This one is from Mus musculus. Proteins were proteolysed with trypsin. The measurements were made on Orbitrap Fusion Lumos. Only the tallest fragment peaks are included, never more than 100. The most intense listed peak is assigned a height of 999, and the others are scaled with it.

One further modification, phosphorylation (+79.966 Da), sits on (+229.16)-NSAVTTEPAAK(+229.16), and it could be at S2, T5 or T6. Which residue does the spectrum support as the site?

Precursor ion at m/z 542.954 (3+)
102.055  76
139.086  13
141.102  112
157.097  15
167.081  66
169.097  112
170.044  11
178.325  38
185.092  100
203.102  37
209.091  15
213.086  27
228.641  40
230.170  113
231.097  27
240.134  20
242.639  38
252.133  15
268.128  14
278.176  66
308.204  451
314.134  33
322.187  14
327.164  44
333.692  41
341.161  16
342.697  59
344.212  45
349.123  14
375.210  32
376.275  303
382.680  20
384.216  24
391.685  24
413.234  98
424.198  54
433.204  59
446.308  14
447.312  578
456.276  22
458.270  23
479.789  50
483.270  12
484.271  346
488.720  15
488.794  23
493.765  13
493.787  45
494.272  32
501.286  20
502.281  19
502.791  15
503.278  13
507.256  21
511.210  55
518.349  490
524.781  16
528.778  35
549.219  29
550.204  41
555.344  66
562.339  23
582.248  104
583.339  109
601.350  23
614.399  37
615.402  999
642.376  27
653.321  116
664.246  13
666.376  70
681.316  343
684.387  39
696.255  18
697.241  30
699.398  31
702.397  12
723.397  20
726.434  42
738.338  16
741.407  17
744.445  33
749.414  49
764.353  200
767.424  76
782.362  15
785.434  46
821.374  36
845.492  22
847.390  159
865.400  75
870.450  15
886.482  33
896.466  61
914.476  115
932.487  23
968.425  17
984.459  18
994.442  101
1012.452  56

(+229.16)-NS(+79.97)AVTTEPAAK(+229.16), modified at S2. Supporting ion data: b2 at 511.210, b3 at 582.248 and b4 at 681.316. Fit: S2, not T5. When tested against b2 at 511.210, b3 at 582.248 and b4 at 681.316, the placement at S2 holds and the placement at T6 does not.

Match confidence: secure, 99%
Fragment ions:
imm. E	102.055
PA-28 internal	141.102
PA internal	169.097
TT-18 internal	185.092
TT internal	203.102
TE-18 internal	213.086
tag ion	230.170
TE internal	231.097
PAA internal	240.134
y4^2	308.204
b1	344.212
y1	376.275
b2-98	413.234
y2	447.312
b3-98	484.271
b2	511.210
y3	518.349
b3	582.248
b4-98	583.339
y4	615.402
a4	653.321
b4	681.316
b5-98	684.387
y5-18	726.434
y5	744.445
b5-18	764.353
b5	782.362
b6-98	785.434
y6	845.492
b6-18	865.400
b7-98	914.476
a7	984.459
b7-18	994.442
b7	1012.452